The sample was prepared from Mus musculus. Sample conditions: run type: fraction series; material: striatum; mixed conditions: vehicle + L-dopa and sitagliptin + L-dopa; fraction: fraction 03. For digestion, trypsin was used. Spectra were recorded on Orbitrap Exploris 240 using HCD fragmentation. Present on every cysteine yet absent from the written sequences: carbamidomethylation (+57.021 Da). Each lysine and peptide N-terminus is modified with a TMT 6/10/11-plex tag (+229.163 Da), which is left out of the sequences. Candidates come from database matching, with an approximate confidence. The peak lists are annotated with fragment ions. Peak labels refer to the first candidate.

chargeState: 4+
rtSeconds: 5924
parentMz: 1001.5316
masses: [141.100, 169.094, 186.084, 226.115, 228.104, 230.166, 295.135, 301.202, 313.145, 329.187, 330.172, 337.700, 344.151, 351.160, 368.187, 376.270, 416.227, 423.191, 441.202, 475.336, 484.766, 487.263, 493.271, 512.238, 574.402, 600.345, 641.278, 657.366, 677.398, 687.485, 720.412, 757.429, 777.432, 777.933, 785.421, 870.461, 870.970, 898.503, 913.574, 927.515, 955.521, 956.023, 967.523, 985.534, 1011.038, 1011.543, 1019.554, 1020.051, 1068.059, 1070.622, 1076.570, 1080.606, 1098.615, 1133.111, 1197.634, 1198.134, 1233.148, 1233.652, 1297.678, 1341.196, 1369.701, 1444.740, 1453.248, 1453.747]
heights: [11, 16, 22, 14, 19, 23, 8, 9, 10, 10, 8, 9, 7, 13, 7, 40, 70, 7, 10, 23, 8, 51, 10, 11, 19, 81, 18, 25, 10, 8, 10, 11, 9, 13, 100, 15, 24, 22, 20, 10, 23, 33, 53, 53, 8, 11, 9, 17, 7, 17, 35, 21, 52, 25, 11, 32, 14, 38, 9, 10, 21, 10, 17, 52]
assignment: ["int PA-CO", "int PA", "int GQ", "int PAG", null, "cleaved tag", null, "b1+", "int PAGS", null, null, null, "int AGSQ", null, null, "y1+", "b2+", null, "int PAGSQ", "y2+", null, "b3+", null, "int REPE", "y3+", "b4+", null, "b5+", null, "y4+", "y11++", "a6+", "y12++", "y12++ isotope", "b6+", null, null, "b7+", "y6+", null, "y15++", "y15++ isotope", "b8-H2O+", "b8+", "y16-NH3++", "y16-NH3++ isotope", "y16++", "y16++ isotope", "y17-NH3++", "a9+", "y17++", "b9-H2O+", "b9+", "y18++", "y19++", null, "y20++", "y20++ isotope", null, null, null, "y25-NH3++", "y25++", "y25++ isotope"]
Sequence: AN[Deamidated]AIGQISLPAGSQAEINQGLWNSGPREPEIVVK, probability 0.99
Calculated mass: 4002.1580 Da; Mass error: -15.2 ppm; Explained intensity: 82%; Cleavages seen: 22 of 33; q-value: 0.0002; From protein: G protein-regulated inducer of neurite outgrowth 3 (Gprin3, Q8BWS5); Position in protein: 454-487; Protein's organism: Mus musculus